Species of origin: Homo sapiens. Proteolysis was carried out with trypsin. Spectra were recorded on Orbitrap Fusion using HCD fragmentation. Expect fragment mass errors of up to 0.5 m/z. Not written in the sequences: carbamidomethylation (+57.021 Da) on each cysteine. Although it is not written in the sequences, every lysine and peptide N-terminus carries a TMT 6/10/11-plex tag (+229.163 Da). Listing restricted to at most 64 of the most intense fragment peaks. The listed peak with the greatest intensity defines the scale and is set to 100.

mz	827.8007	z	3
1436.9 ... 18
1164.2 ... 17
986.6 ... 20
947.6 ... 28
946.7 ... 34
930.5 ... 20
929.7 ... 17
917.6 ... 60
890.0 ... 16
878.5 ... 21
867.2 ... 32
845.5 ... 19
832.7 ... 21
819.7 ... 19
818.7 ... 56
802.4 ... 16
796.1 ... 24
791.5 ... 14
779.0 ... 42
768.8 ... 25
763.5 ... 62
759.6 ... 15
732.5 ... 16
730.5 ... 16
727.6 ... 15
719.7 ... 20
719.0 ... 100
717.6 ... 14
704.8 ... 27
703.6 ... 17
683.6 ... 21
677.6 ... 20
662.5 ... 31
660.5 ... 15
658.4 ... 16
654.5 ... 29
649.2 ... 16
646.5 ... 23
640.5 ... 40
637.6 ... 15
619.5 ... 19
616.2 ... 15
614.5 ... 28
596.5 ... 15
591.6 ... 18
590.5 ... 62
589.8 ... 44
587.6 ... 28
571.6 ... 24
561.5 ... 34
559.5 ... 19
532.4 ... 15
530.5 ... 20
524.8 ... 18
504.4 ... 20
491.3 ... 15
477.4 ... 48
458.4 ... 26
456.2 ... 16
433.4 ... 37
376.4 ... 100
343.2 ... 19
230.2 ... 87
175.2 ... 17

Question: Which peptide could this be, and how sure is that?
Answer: KPTFMDEEVQS[Formyl]ILTK
Certainty: 90%

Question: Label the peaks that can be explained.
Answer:
- 376.4: y1
- 477.4: y2
- 590.5: y3
- 703.6: y4
- 818.7: y5
- 946.7: y6
- 587.6: b1
- 532.4: b5++
- 589.8: b6++
- 654.5: b7++
- 1436.9: b8
- 719.0: b8++
- 768.8: b9++
- 832.7: b10++
- 890.0: b11++
- 929.7: y6-NH3
- 759.6: b9-H2O++
- 559.5: a1
- 591.6: y3 isotope
- 819.7: y5 isotope

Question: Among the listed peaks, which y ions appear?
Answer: y1, y2, y3, y4, y5 and y6.

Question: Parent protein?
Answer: Small ribosomal subunit protein mS22 (MRPS22, P82650), residues 67 to 81.

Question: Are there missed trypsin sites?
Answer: Zero.

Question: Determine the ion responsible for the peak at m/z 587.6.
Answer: m/z 587.6 is labelled b1, which refers to the first residue (K), charge 1+.